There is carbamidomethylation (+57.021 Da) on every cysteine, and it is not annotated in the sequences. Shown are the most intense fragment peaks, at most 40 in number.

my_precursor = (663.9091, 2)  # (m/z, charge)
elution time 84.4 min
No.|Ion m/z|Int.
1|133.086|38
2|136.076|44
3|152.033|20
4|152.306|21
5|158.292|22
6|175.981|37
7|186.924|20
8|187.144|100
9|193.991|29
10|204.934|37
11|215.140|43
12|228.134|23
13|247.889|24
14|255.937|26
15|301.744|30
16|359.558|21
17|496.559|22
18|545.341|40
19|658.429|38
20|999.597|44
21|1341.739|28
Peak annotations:
187.144 → a2
215.140 → b2
545.341 → y5
658.429 → y6
999.597 → y9
Proposed peptide: TLINNLIIGVTR
Match confidence: 0.90
Explained intensity: 37% | Backbone bonds with an ion: 4 of 11 | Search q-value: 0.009 | Species: Aspergillus fumigatus | Order not shown by the fragments: T1-L2, N4-L6, I8-R12

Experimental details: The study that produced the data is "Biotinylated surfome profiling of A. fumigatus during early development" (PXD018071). organism=Aspergillus fumigatus CEA10. Recorded for this sample: strain: CEA10; extract: SDS buffer extract. Protein digestion was performed with trypsin. Tandem mass spectra were obtained on Q Exactive HF.